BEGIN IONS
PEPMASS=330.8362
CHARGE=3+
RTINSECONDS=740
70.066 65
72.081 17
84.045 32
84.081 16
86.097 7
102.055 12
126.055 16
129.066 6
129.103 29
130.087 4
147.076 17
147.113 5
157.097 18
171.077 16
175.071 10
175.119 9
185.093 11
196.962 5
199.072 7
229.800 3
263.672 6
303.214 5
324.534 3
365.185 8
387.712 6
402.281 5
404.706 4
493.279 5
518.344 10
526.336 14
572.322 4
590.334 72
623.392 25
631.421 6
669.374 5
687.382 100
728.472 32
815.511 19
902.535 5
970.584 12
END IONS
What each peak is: y6 = 687.382, y5 = 590.334, immonium P = 70.066, immonium E-H2O = 84.045, y1-H2O = 129.103, int. SP-CO = 157.097, immonium K-NH3 = 84.081, y5-CH4SO = 526.336, a1 = 102.055, int. SP = 185.093, y3 = 365.185, b2-H2O = 199.072, y7²⁺ = 387.712, y1 = 147.113, y4 = 493.279, y1-NH3 = 130.087, y6³⁺ = 229.800
Interpretation: ESSPPKAM[Oxidation]K
Assignment confidence: near certain, 99%
Next best: none close
PTMs: oxidation on M8
Molecular formula: C41H71N11O15S
Intensity explained: 62%
Bond coverage: 6 of 8
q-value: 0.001
Protein's organism: Homo sapiens
Precursor neutral mass: 989.487 Da
Order taken from the database: E1-S2, A7-M8
Likely co-fragmented peptide: SSSPLSKKR (3+, m/z 330.53): b2 = 175.071, y1 = 175.119, y2 = 303.214, y4 = 518.344, y5 = 631.421, y6 = 728.472, y7 = 815.511, y8 = 902.535

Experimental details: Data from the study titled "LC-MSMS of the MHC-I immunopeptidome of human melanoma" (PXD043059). Taxonomy: Homo sapiens. Sample details: extract: MHC class I immunoprecipitated peptides. The peptides were measured without protease digestion. Spectra from orbitrap.